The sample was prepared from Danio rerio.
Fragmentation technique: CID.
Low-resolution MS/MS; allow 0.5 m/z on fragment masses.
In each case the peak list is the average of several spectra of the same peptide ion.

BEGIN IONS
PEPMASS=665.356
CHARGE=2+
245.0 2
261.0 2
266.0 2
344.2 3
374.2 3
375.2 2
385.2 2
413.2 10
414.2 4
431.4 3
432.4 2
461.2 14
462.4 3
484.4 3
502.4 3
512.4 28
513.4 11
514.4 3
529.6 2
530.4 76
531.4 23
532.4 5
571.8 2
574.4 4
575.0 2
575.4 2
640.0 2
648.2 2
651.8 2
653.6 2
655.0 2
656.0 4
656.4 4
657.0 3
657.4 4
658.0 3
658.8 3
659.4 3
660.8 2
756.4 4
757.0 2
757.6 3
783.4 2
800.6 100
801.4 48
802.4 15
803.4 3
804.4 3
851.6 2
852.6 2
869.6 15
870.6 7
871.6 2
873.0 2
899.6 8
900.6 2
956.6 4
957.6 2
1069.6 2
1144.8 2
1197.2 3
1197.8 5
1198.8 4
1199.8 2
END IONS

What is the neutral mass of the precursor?
1328.697 Da, the result of (m/z minus 1.00728) times 2.

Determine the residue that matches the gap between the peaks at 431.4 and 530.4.
The observed gap, 99.0, agrees with the residue mass of valine (V), 99.1.

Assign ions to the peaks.
374.2: y3+, 413.2: b4-H2O+, 431.4: b4+, 461.2: y4+, 462.4: y4+ isotope, 502.4: a5+, 512.4: b5-H2O+, 513.4: b5-H2O+ isotope, 530.4: b5+, 531.4: b5+ isotope, 574.4: y5+, 756.4: b7+, 800.6: y7+, 801.4: y7+ isotope, 851.6: b8-H2O+, 869.6: b8+, 870.6: b8+ isotope, 899.6: y8+, 900.6: y8+ isotope, 956.6: b9+, 957.6: b9+ isotope, 1197.8: b11+, 1198.8: b11+ isotope

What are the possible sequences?
  SVPFVPELSLQN (99%)

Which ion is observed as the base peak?
That peak, m/z 800.6, is y7+: the last 7 residues (PELSLQN), charge 1+.

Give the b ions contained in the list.
b4, b5, b7, b8, b9 and b11.

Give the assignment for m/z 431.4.
The peak at m/z 431.4 is the ion b4+, which here means the first 4 residues (SVPF), charge 1+.